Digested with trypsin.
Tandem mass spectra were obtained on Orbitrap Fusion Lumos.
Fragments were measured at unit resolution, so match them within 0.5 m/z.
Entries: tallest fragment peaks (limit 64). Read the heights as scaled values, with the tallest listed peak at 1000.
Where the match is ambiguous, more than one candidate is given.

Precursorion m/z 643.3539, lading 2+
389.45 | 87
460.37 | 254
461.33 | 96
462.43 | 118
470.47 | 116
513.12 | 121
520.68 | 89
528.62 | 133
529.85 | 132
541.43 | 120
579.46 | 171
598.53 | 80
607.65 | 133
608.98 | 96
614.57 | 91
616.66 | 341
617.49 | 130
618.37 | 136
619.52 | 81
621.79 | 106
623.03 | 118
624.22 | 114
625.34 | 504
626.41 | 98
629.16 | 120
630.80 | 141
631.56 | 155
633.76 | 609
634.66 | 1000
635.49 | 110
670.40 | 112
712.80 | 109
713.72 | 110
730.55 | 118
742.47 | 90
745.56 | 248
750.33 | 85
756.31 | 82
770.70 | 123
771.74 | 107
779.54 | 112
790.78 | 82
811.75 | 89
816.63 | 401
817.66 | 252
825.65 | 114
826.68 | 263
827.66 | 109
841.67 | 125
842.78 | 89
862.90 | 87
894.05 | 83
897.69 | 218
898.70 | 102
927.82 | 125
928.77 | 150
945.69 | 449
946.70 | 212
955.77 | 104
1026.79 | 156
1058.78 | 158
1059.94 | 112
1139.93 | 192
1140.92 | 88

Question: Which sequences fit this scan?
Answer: AGVLEAEGVAEIK 99%

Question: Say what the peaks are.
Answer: y3 (389.45), y4 (460.37), y6 (616.66), y7 (745.56), y8 (816.63), y9 (945.69), y10 (1058.78), b5 (470.47), b6 (541.43), b7 (670.40), b9 (826.68), b10 (897.69), b11 (1026.79), precursor-H2O++ (634.66), y4 iso1 (461.33), y6 iso1 (617.49), y8 iso1 (817.66), b9 iso1 (827.66), b10 iso1 (898.70), y9 iso1 (946.70), y10 iso1 (1059.94)

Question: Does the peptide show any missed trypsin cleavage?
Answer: Missed sites: 0.